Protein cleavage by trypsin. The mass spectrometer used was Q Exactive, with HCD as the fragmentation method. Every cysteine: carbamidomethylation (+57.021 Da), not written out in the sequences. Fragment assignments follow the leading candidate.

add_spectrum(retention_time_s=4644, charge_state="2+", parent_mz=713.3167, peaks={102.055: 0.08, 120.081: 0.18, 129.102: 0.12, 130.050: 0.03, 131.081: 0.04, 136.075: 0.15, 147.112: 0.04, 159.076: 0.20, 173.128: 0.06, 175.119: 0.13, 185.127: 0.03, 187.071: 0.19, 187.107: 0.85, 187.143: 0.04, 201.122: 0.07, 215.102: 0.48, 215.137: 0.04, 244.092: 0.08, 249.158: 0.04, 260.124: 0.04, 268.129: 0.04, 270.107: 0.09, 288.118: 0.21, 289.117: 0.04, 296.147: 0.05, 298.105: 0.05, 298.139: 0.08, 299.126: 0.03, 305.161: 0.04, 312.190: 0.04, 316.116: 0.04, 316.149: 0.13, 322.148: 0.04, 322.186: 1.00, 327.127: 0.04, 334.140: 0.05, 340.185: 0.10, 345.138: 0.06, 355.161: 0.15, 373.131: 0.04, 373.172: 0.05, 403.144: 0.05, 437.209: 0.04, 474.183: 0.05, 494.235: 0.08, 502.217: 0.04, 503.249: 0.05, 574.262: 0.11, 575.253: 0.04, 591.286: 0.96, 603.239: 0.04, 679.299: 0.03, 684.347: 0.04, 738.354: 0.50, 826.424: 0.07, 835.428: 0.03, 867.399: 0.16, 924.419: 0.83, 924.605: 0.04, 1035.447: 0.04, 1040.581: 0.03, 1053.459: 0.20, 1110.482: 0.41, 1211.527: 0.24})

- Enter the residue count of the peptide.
  The peptide is 13 residues long.

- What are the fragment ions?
  175.119,y(1) +R
322.186,y(2) +F
437.209,y(3) +D
494.235,y(4) +G
591.286,y(5) +P
738.354,y(6) +F
867.399,y(7) +E
924.419,y(8) +G
1053.459,y(9) +E
1110.482,y(10) +G
1211.527,y(11) +T
215.102,b(2) +DV
316.149,b(3) +T
373.172,b(4) +G
502.217,b(5) +E
305.161,y(2)-NH3
574.262,y(5)-NH3
1035.447,y(9)-H2O
298.139,b(3)-H2O
355.161,b(4)-H2O
187.107,a(2)
131.081,internal TG-CO
159.076,internal TG
173.128,internal VT-CO
187.071,internal GE
201.122,internal VT
244.092,internal GEG
270.107,internal PGD
288.118,internal TGE
298.105,internal EGE-H2O
316.116,internal EGE
334.140,internal GEF
345.138,internal TGEG
102.055,immonium E
120.081,immonium F

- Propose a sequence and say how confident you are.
  DVTGEGEFPGDFR
Confidence: very high

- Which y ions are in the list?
  y1, y2, y3, y4, y5, y6, y7, y8, y9, y10 and y11.

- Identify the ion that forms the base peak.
  The signal at m/z 322.186 is annotated y(2): the last 2 residues (FR), charge 1+.

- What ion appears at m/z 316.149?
  Peak at m/z 316.149, assigned b(3): the first 3 residues (DVT), charge 1+.